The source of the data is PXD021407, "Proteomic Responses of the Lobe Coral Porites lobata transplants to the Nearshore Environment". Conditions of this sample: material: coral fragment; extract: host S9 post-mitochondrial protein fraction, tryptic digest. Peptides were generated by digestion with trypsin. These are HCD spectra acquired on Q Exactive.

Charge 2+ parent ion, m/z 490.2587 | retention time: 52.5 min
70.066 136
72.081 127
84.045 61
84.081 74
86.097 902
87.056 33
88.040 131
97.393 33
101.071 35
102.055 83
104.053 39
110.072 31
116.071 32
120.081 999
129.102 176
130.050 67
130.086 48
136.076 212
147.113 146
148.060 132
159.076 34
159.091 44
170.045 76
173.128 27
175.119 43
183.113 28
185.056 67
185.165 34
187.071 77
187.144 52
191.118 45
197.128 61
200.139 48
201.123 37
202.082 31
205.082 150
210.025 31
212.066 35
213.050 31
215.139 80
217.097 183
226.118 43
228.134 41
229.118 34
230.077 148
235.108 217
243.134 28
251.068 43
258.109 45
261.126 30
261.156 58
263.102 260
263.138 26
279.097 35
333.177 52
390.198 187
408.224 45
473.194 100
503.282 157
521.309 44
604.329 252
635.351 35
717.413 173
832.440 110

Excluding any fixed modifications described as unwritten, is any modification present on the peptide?
None.

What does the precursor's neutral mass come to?
The value is 978.503 Da, the product of (m/z − 1.00728) and 2.

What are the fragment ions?
m/z 147.113: y1
m/z 333.177: y3
m/z 390.198: y4
m/z 503.282: y5
m/z 604.329: y6
m/z 717.413: y7
m/z 832.440: y8
m/z 263.102: b2
m/z 129.102: y1-H2O
m/z 130.086: y1-NH3
m/z 235.108: a2
m/z 159.076: GE-CO internal
m/z 187.071: GE internal
m/z 187.144: IT-CO internal
m/z 197.128: IT-H2O internal
m/z 201.123: DI-CO internal
m/z 215.139: IT internal
m/z 228.134: IGG internal
m/z 229.118: DI internal
m/z 84.045: imm(E-H2O)
m/z 84.081: imm(K-NH3)
m/z 86.097: imm(L/I)
m/z 88.040: imm(D)
m/z 102.055: imm(E)
m/z 120.081: imm(F)

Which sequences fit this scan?
FDITIGGEK
Confidence: secure, 99%

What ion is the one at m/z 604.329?
It is y6 at m/z 604.329: the last 6 residues (TIGGEK), charge 1+.

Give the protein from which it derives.
peptidylprolyl isomerase (PLOB_00037166, A0ABN8S6R6), residues 31 to 39.

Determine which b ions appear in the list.
b2.